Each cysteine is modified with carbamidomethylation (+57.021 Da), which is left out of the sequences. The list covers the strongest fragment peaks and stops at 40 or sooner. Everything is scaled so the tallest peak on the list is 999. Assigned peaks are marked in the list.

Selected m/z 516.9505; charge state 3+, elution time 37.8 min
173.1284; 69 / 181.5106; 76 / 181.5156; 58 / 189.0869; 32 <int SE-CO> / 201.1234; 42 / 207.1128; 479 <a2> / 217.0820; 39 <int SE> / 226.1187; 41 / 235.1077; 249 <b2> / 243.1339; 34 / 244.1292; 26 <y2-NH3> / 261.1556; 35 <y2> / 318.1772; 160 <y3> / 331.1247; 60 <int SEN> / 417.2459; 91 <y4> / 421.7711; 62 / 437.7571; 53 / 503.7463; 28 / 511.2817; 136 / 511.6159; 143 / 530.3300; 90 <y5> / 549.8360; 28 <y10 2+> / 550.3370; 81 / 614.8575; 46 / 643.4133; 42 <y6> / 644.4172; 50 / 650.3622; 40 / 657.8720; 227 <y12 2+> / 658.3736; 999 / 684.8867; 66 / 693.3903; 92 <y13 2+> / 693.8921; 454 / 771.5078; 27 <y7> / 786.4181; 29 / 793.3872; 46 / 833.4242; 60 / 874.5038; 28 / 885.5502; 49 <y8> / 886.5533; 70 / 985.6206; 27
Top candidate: YASENVNKLLVGNK, probability 99%
Modified residues: none
Formula: C68H113N19O22
Theoretical neutral mass: 1547.8308 Da
Cleavages seen: 10 of 13
Taxon: Chlamydomonas reinhardtii
Order not shown by the fragments: S3-E4, N5-V6, N13-K14

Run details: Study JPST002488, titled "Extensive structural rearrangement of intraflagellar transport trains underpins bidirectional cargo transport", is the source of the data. Derived from Chlamydomonas reinhardtii. Experimental condition: strain: CC-4422 (dhc1b-3, mt+); genotype: dhc1b-3 temperature-sensitive dynein-2 heavy chain mutant; material: cilia; treatment: 34 °C for 10 hours, in situ DSSO cross-linking; medium: Tris-acetate-phosphate (TAP); extract: DSSO cross-linked peptides, size exclusion chromatography fraction; fraction: SEC B12. Proteins were digested with trypsin. Mass spectrometer used: Orbitrap Eclipse.